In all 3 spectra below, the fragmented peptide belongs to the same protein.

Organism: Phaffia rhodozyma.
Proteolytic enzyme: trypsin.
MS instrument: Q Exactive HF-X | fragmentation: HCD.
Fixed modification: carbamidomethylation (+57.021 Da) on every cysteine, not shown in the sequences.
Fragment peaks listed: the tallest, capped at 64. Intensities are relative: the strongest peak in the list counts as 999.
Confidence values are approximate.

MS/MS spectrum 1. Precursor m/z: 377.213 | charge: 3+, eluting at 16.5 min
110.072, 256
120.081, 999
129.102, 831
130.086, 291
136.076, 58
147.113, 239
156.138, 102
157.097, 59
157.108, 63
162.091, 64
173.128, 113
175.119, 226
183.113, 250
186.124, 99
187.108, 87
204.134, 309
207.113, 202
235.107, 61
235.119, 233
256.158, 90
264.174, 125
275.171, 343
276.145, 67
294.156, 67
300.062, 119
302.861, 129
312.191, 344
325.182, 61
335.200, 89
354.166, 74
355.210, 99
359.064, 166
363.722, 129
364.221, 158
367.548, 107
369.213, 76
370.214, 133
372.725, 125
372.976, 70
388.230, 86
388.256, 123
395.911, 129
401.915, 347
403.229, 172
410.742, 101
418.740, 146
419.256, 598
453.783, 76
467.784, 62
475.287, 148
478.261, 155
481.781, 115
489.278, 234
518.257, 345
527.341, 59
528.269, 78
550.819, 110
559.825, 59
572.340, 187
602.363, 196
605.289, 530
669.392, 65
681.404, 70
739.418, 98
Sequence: GVHPHLTNVR
Confidence: 0.99
Interpreted peaks: y1 +R = 175.12; y3 +NV = 388.23; y4 +T = 489.28; y5 +L = 602.36; y6 +H = 739.42; y6(2+) = 370.21; y7(2+) +P = 418.74; y8(3+) +H = 325.18; b2 +GV = 157.10; b3 +H = 294.16; b5 +PH = 528.27; b9(2+) = 478.26; y1-H2O = 157.11; b3-H2O = 276.15; a2 = 129.10; H immonium = 110.07
Probably mixed in: RPTRPTKPPSLAGK [z=4] - y1 = 147.11; y2 = 204.13; y3 = 275.17; b3 = 355.21; y4 = 388.26; y5 = 475.29; y6 = 572.34; y7 = 669.39

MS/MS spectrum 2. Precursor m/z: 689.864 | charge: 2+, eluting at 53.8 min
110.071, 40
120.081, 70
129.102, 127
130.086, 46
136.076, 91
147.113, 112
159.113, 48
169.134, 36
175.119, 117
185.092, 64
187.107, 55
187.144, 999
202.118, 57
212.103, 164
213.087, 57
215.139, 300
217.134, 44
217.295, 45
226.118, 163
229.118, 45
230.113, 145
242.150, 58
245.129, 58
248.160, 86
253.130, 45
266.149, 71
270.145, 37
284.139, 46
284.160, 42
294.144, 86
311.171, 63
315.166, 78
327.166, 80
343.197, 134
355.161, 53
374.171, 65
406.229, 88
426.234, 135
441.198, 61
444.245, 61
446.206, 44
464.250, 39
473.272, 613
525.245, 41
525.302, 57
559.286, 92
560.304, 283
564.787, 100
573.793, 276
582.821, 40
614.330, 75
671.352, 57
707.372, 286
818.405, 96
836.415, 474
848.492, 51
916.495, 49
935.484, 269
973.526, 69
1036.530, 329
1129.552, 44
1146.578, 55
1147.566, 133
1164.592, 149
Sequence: TIQTVEFSPQTK
Confidence: 0.99
Interpreted peaks: y1 +K = 147.11; y2 +T = 248.16; y4 +PQ = 473.27; y5 +S = 560.30; y6 +F = 707.37; y7 +E = 836.42; y8 +V = 935.48; y9 +T = 1036.53; y10 +Q = 1164.59; b2 +TI = 215.14; b3 +Q = 343.20; b4 +T = 444.25; y1-H2O = 129.10; y1-NH3 = 130.09; y7-H2O = 818.41; y10-H2O = 1146.58; y10-NH3 = 1147.57; y10-H2O(2+) = 573.79; b4-H2O = 426.23; b5-H2O = 525.30; a2 = 187.14; internal SP = 185.09; internal QT-CO = 202.12; internal QT-H2O = 212.10; internal PQ = 226.12; internal VE = 229.12; internal QT = 230.11; internal IQ = 242.15; internal PQT = 327.17; F immonium = 120.08

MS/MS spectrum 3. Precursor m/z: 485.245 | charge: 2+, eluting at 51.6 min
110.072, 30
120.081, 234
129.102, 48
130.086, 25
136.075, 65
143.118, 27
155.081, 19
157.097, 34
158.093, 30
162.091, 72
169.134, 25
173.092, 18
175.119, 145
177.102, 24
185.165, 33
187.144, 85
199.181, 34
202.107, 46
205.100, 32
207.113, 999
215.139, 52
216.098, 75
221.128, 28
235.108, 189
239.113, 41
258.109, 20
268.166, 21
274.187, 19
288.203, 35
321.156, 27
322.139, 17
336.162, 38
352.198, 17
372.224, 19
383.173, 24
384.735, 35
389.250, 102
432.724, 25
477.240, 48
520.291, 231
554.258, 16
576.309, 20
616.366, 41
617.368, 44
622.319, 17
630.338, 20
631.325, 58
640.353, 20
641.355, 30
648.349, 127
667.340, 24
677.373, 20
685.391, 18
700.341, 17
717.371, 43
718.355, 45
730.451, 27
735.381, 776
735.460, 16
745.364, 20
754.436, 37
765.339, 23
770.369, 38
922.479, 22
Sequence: SFSQMTLR
Confidence: 0.99
Interpreted peaks: y1 +R = 175.12; y2 +L = 288.20; y3 +T = 389.25; y4 +M = 520.29; y5 +Q = 648.35; y6 +S = 735.38; b2 +SF = 235.11; b3 +S = 322.14; y1-NH3 = 158.09; y3-NH3 = 372.22; y5-H2O = 630.34; y5-NH3 = 631.33; y6-H2O = 717.37; y6-NH3 = 718.36; y7-H2O(2+) = 432.72; a2 = 207.11; internal TL-CO = 187.14; internal TL = 215.14; internal SQ = 216.10; F immonium = 120.08

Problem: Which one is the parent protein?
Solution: HECT-type E3 ubiquitin transferase (A0A0F7SKR7).